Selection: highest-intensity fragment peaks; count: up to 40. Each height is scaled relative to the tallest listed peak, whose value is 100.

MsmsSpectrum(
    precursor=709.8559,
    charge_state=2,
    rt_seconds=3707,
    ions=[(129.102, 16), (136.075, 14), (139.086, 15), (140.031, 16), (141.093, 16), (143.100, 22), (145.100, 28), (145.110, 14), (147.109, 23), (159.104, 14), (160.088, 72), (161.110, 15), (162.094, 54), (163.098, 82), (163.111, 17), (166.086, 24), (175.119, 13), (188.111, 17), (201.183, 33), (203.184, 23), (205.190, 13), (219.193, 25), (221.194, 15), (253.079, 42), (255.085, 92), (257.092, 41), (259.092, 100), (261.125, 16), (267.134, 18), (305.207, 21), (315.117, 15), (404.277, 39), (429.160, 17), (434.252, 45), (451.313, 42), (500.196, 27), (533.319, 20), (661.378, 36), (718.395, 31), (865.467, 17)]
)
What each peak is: [(166.086, "y1 +F"), (267.134, "y2 +T"), (434.252, "b1 +[iTRAQ8plex]-E"), (533.319, "b2 +V"), (661.378, "b3 +Q"), (718.395, "b4 +G"), (865.467, "b5 +F")]
First choice: [iTRAQ8plex]-EVQGFESATF (99%)
PTMs: an iTRAQ 8-plex tag on the N-terminus | Elemental formula: C57[13C]7H95N14[15N]O21 | Monoisotopic mass: 1417.7032 Da | Precursor mass error: -4.2 ppm | Intensity explained: 16% | Observed mass: 1417.697 Da | Residues whose order the peaks leave open: E6-A8

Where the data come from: Sample source (organism): Homo sapiens. Conditions of this sample: material: uterosacral ligament connective tissue. Peptides were generated by digestion with trypsin. The peptides were measured on Q Exactive.